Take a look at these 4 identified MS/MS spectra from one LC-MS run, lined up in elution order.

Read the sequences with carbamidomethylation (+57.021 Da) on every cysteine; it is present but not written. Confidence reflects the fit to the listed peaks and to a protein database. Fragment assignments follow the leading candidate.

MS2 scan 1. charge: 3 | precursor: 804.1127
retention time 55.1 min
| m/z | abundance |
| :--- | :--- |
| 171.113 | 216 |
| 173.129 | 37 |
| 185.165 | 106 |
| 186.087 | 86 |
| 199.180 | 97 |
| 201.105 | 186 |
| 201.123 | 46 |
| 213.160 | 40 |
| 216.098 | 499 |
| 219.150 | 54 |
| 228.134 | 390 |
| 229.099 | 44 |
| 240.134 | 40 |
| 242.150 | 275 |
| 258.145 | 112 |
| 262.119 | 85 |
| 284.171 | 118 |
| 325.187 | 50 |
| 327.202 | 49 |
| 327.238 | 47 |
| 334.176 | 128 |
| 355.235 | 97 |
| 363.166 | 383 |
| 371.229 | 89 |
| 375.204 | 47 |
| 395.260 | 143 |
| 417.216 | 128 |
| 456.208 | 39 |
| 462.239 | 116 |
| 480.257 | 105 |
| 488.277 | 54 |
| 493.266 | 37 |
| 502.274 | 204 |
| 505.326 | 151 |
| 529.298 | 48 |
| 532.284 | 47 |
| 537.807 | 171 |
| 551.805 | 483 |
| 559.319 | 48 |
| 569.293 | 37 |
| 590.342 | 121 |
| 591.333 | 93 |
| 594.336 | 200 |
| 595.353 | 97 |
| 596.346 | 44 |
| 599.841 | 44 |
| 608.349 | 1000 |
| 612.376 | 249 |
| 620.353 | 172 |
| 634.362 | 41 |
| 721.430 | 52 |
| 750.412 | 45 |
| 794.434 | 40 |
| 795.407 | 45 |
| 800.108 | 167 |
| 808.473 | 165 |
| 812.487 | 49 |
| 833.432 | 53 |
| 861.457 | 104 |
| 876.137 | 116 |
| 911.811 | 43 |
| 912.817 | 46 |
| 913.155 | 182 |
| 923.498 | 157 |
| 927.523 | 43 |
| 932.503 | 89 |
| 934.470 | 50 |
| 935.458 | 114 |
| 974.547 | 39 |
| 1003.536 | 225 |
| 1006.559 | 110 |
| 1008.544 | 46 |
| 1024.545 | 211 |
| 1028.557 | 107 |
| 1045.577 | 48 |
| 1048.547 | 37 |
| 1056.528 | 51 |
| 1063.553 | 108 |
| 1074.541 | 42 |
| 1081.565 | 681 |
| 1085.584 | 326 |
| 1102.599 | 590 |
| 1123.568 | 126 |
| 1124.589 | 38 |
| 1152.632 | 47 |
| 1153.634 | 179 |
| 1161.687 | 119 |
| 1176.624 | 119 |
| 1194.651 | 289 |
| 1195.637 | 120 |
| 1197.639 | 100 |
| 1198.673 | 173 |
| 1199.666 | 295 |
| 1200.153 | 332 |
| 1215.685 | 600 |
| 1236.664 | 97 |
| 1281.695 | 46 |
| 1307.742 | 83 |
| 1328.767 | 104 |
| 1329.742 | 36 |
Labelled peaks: {"284.171": "y2 +HK", "608.349": "y5 +PNL", "721.430": "y6 +I", "808.473": "y7 +S", "923.498": "y8 +D", "1024.545": "y9 +T", "1081.565": "y10 +G", "1194.651": "y11 +I", "1307.742": "y12 +L", "171.113": "b2 +GL", "242.150": "b3 +A", "355.235": "b4 +I", "620.353": "b6 +QH", "1003.536": "b10", "502.274": "b10^2", "1102.599": "b11 +V", "551.805": "b11^2", "1215.685": "b12 +L", "1328.767": "b13 +I", "591.333": "y5-NH3", "1063.553": "y10-H2O", "532.284": "y10-H2O^2", "1176.624": "y11-H2O", "493.266": "b10-H2O^2", "1085.584": "b11-NH3", "1198.673": "b12-NH3", "599.841": "b12-NH3^2", "327.238": "a4", "173.129": "internal-SI-CO", "185.165": "internal-VL-CO", "201.123": "internal-SI", "213.160": "internal-VL", "228.134": "internal-QV", "325.187": "internal-IPN", "1199.666": "b12-NH3 isotope"}
Candidate peptides:
#1 GLAIQHPGTQVLIGTDSIPNLHK selected as M+1, probability 90%
Modifications: none
Order taken from the database: G1-L2, Q5-H6, P7-Q10, P19-L21, H22-K23

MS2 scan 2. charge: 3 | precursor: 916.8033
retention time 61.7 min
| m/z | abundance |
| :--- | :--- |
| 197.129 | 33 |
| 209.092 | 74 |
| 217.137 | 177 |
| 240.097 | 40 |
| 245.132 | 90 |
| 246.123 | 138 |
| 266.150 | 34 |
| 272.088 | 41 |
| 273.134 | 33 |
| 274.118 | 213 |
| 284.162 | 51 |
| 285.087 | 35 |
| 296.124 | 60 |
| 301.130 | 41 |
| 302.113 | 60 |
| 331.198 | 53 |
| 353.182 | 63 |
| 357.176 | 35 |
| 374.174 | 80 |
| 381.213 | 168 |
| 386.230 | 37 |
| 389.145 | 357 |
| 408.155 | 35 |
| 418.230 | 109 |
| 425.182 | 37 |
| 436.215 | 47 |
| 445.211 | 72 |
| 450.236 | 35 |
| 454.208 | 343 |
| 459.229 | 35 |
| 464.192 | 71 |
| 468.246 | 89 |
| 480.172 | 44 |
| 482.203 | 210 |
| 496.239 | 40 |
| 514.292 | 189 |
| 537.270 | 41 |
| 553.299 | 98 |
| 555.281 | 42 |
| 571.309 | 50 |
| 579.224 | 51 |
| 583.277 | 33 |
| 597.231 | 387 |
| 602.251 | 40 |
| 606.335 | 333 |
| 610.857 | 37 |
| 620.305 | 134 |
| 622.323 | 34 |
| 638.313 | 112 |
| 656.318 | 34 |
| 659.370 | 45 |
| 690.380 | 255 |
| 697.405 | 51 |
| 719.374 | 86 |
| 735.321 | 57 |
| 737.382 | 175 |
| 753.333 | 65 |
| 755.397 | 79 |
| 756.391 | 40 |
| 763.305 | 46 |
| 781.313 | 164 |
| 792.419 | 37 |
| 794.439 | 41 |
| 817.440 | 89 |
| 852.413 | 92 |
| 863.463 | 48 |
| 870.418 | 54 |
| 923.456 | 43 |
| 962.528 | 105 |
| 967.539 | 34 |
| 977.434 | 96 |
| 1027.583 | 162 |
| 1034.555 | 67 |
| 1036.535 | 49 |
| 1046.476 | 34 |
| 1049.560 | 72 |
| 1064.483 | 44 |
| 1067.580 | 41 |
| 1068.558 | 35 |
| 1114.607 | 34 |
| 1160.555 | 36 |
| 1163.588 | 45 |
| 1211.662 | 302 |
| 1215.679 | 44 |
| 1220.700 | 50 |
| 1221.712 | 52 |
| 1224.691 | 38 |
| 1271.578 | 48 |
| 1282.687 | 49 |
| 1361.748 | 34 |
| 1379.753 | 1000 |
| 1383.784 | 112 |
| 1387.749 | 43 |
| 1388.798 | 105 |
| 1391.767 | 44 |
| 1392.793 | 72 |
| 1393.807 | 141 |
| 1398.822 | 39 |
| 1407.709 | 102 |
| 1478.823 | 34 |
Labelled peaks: {"331.198": "y3 +PSK", "418.230": "y4 +S", "659.370": "y7 +AAV", "817.440": "y9 +SA", "1027.583": "y11 +PL", "514.292": "y11^2", "1114.607": "y12 +S", "1211.662": "y13 +P", "606.335": "y13^2", "1379.753": "y15 +PA", "690.380": "y15^2", "1478.823": "y16 +V", "1067.580": "y23^2", "571.309": "y6-NH3", "1361.748": "y15-H2O", "209.092": "b2-NH3", "296.124": "b3-NH3", "482.203": "b4-NH3", "597.231": "b5-NH3", "781.313": "b7-NH3", "977.434": "b9-NH3", "197.129": "internal-PV", "246.123": "internal-SW-CO", "266.150": "internal-PAP", "274.118": "internal-SW", "284.162": "internal-SPV", "302.113": "internal-WD", "353.182": "internal-PAPS", "381.213": "internal-PSPV", "389.145": "internal-SWD", "450.236": "internal-PAPSP", "468.246": "internal-PSPVS", "553.299": "internal-PSPLSA"}
Candidate peptides:
#1 QPSWDPSPVSSTVPAPSPLSAAAVSPSK selected as M+1, probability 85%
#2 Q(+0.98)PSWDPSPVSSTVPAPSPLSAAAVSPSK, probability 5%
Modifications: none
Order taken from the database: Q1-D5, P6-T12, P14-A15, P18-L19, S20-A21, A22-V24, P26-K28

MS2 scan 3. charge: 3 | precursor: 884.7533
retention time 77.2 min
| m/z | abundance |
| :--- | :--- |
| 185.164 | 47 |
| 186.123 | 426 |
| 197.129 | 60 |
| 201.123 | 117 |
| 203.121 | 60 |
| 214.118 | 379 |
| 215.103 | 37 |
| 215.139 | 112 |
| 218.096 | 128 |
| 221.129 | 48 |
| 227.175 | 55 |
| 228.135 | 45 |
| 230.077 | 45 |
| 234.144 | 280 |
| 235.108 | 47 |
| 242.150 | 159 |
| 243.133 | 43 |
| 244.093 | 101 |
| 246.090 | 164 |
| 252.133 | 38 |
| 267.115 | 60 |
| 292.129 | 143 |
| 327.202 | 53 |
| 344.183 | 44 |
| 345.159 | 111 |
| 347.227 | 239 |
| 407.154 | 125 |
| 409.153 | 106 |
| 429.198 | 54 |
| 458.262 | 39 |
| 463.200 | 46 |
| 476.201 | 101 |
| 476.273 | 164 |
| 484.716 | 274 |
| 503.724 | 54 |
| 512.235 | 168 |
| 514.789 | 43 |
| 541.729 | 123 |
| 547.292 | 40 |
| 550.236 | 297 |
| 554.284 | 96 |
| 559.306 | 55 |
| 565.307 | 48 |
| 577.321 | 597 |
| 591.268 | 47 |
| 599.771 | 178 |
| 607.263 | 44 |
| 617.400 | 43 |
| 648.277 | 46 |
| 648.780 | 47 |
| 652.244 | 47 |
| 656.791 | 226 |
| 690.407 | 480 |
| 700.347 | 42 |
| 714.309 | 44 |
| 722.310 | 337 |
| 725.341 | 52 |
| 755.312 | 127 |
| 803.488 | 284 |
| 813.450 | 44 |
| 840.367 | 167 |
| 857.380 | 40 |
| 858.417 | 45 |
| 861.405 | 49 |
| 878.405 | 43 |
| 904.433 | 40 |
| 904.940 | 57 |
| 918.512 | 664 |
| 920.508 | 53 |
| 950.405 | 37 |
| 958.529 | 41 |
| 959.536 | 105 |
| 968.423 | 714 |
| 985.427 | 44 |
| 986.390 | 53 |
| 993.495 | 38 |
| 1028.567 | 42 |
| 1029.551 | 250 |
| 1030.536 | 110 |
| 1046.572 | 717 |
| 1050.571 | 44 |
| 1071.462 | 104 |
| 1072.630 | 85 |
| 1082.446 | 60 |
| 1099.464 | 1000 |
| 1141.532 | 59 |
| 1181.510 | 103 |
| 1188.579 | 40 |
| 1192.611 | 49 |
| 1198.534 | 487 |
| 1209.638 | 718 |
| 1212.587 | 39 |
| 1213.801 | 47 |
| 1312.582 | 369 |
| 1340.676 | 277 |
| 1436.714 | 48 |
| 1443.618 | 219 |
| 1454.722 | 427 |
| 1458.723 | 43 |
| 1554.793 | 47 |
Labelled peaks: {"234.144": "y2 +SK", "347.227": "y3 +L", "476.273": "y4 +E", "577.321": "y5 +T", "690.407": "y6 +L", "803.488": "y7 +I", "918.512": "y8 +D", "1046.572": "y9 +Q", "1209.638": "y10 +Y", "1340.676": "y11 +M", "1454.722": "y12 +N", "214.118": "b2 +NV", "327.202": "b3 +L", "565.307": "b5 +TH", "725.341": "b6 +C", "840.367": "b7 +D", "968.423": "b8 +Q", "484.716": "b8^2", "1099.464": "b9 +M", "550.236": "b9^2", "1198.534": "b10 +V", "599.771": "b10^2", "1312.582": "b11 +N", "656.791": "b11^2", "1443.618": "b12 +M", "722.310": "b12^2", "458.262": "y4-H2O", "559.306": "y5-H2O", "1028.567": "y9-H2O", "1029.551": "y9-NH3", "514.789": "y9-H2O^2", "1192.611": "y10-NH3", "1436.714": "y12-H2O", "547.292": "b5-H2O", "950.405": "b8-H2O", "476.201": "b8-NH3^2", "1082.446": "b9-NH3", "541.729": "b9-NH3^2", "1181.510": "b10-NH3", "648.277": "b11-NH3^2", "186.123": "a2", "197.129": "internal-LT-H2O", "201.123": "internal-LS", "215.139": "internal-LT", "218.096": "internal-NM-CO", "227.175": "internal-IL", "243.133": "internal-EL", "244.093": "internal-DQ", "246.090": "internal-NM", "292.129": "internal-YQ", "344.183": "internal-LTE", "345.159": "internal-MVN", "407.154": "internal-YQD", "409.153": "internal-NMY", "648.780": "b11-NH3^2 isotope"}
Candidate peptides:
#1 NVLTHCDQMVNMYQDILTELSK, probability 99%
Modifications: only the fixed ones
Order taken from the database: N1-V2, T4-H5, S21-K22

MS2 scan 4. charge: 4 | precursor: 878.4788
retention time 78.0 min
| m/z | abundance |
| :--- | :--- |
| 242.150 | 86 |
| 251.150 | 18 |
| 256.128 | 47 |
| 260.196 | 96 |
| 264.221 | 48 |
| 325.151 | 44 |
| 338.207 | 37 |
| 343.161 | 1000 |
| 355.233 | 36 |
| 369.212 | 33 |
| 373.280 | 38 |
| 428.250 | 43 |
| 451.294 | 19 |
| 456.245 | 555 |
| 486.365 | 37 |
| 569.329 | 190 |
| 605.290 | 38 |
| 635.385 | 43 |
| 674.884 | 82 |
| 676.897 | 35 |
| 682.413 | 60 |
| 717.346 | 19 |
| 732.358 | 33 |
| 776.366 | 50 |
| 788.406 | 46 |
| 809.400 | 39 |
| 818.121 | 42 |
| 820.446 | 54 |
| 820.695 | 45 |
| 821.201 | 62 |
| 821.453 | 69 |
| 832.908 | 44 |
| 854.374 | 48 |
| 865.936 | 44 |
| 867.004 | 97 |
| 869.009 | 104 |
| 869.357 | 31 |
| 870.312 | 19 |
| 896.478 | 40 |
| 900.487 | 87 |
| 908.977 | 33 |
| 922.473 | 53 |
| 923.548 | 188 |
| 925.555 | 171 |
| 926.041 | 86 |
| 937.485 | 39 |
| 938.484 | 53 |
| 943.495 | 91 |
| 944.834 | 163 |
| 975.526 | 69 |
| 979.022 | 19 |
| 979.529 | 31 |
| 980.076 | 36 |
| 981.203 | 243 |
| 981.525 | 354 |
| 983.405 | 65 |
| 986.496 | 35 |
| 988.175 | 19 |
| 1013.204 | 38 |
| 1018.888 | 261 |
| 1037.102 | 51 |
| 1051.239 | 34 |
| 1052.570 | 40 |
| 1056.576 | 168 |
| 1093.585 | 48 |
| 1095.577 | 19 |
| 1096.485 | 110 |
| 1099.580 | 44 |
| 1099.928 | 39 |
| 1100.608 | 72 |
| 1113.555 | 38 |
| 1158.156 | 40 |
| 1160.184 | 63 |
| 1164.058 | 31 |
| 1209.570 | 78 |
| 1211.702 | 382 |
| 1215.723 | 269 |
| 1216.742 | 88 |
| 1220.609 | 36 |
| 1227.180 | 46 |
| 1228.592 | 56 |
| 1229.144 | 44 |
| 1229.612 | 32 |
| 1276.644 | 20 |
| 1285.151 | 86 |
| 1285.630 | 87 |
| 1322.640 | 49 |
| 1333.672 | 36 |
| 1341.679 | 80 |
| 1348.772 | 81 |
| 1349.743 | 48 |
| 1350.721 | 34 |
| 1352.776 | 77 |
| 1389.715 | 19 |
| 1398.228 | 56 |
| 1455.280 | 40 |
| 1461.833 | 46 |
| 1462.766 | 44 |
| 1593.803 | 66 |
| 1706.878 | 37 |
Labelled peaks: {"260.196": "y2 +LK", "373.280": "y3 +L", "486.365": "y4 +L", "1211.702": "y11", "1348.772": "y12 +H", "674.884": "y12^2", "1461.833": "y13 +L", "867.004": "y16^2 +GTI", "923.548": "y17^2 +L", "980.076": "y18^2 +I", "1037.102": "y19^2 +N", "1158.156": "y21^2 +NQ", "818.121": "y22^3 +H", "900.487": "y24^3 +SC", "943.495": "y25^3 +E", "1018.888": "y27^3 +IL", "1056.576": "y28^3 +I", "343.161": "b3 +DVQ", "456.245": "b4 +I", "569.329": "b5 +I", "682.413": "b6 +L", "776.366": "b13^2", "832.908": "b14^2 +I", "1462.766": "y26-NH3^2", "325.151": "b3-H2O", "428.250": "a4", "242.150": "internal-QI", "251.150": "internal-LH", "355.233": "internal-QII"}
Candidate peptides:
#1 DVQIILESCHNQNILGTILHPNGNITELLLK selected as M+1, probability 90%
Modifications: only the fixed ones
Order taken from the database: D1-Q3, S8-C9, N11-Q12, G16-I18, P21-E27, L30-K31

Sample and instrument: Derived from Homo sapiens. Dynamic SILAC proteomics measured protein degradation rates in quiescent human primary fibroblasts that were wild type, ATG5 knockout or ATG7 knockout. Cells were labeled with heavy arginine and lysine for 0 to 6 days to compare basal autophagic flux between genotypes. Experimental condition: strain: HCA2-hTert; material: primary fibroblasts; genotype: ATG5 knockout; treatment: heavy SILAC labeling (13C6 Arg, 13C6 Lys); time: 4 days of labeling; medium: SILAC MEM with 15% dialyzed FBS; setting: confluent quiescent culture; fraction: 7. Enzyme used for proteolysis: trypsin. The fragments were produced by HCD.